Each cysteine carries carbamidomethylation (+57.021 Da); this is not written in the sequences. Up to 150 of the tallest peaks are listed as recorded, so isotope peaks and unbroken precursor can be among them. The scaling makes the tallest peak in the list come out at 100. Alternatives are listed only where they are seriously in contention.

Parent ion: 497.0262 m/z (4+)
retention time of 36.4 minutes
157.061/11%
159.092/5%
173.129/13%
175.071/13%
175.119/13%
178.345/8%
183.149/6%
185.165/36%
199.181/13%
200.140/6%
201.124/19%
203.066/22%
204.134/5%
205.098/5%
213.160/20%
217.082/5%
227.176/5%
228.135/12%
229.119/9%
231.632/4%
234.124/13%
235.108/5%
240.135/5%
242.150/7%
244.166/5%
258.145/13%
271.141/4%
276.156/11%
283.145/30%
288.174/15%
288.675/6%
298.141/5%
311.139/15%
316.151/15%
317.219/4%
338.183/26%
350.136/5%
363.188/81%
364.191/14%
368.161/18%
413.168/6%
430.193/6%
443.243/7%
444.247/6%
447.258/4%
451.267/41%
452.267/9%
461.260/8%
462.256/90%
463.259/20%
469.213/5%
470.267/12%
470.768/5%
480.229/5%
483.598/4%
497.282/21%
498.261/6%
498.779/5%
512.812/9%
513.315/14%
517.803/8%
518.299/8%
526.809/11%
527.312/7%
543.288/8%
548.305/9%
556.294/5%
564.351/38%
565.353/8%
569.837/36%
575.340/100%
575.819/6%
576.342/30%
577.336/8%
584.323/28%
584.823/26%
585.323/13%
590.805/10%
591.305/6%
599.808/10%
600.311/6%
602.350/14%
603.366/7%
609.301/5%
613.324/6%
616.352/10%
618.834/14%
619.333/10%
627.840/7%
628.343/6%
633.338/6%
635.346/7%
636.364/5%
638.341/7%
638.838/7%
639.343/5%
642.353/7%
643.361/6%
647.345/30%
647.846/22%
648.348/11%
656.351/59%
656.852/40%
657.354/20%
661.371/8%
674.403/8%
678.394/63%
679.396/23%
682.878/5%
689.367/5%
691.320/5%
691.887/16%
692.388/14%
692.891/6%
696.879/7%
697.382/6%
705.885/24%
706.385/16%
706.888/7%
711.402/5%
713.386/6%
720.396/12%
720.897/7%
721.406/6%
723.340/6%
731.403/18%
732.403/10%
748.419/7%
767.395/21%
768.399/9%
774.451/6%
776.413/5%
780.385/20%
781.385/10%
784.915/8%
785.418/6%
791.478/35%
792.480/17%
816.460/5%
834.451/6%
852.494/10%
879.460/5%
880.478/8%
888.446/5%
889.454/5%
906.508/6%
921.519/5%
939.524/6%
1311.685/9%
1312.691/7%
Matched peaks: 276.156 (y2), 363.188 (y3), 462.256 (y4), 231.632 (y4++), 575.340 (y5), 288.174 (y5++), 674.403 (y6), 513.315 (b4), 852.494 (b7), 939.524 (b8), 470.267 (b8++), 526.809 (b9++), 584.323 (b10++), 627.840 (b11++), 1311.685 (b12), 656.351 (b12++), 705.885 (b13++), 258.145 (y2-H2O), 444.247 (y4-H2O), 921.519 (b8-H2O), 461.260 (b8-H2O++), 517.803 (b9-H2O++), 618.834 (b11-H2O++), 647.345 (b12-H2O++), 696.879 (b13-H2O++), 298.141 (int. SID-H2O), 316.151 (int. SID), 497.282 (int. RKDP), 288.675 (y5++ M+1), 364.191 (y3 M+1), 463.259 (y4 M+1), 470.768 (b8++ M+1), 518.299 (b9-H2O++ M+1), 527.312 (b9++ M+1), 576.342 (y5 M+1), 584.823 (b10++ M+1), 585.323 (b10++ M+2), 619.333 (b11-H2O++ M+1), 628.343 (b11++ M+1), 647.846 (b12-H2O++ M+1), 648.348 (b12-H2O++ M+2), 656.852 (b12++ M+1), 657.354 (b12++ M+2), 697.382 (b13-H2O++ M+1), 706.385 (b13++ M+1), 706.888 (b13++ M+2), 1312.691 (b12 M+1)
Suggested sequence: LRKDPLESIDSGVLVSEK
ID confidence: fairly high
Modified residues: none
Calculated mass: 1984.0841 Da
Precursor error: -4.2 ppm
Explained intensity: 45%
Cleavages seen: 11 of 17
Measured neutral mass: 1984.076 Da
Order taken from the database: L1-D4, P5-E7, E17-K18

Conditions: The sample under study is from Arabidopsis thaliana. Conditions of this sample: material: whole seedlings; time: 11 days old. Digestion enzyme: trypsin. Mass spectrometer Orbitrap Fusion Lumos, fragmentation HCD.